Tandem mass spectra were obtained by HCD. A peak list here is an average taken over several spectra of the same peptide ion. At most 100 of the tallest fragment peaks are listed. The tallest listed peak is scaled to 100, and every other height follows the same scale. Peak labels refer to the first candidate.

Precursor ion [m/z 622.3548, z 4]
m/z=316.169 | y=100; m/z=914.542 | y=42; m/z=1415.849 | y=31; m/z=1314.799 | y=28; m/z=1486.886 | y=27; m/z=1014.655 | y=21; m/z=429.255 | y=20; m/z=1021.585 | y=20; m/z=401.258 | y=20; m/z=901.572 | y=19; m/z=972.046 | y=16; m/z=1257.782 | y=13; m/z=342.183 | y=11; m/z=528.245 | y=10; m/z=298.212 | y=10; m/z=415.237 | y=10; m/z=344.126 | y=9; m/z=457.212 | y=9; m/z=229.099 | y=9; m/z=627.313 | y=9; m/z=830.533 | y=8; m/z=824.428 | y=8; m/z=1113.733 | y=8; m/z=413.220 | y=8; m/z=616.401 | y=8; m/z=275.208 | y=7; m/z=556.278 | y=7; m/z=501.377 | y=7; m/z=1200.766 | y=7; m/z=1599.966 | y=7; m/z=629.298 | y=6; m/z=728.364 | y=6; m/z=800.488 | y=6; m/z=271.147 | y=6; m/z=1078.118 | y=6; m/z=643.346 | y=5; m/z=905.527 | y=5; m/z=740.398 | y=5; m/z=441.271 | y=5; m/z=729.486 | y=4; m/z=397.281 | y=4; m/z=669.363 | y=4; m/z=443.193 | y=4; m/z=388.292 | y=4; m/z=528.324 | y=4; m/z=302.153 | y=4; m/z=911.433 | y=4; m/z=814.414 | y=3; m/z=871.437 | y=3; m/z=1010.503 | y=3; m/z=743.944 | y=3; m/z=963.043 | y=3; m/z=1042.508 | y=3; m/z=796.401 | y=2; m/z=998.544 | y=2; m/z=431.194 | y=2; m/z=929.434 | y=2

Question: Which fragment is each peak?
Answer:
275.208 y2
298.212 internal-ALI
316.169 b3
388.292 y3
397.281 internal-ALIV
401.258 a4
429.255 b4
441.271 internal-LIVD
501.377 y4
528.324 b5
616.401 y5
643.346 b6
729.486 y6
740.398 b7
743.944 y15²⁺
800.488 y16²⁺
830.533 y7
901.572 y8
1014.655 y9
1113.733 y10
1200.766 y11
1257.782 y12
1314.799 y13
1415.849 y14
1486.886 y15
1599.966 y16

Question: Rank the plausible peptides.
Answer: {"MALIVDPM(+15.99)LATGGSVIATIDLLKK": "95%"}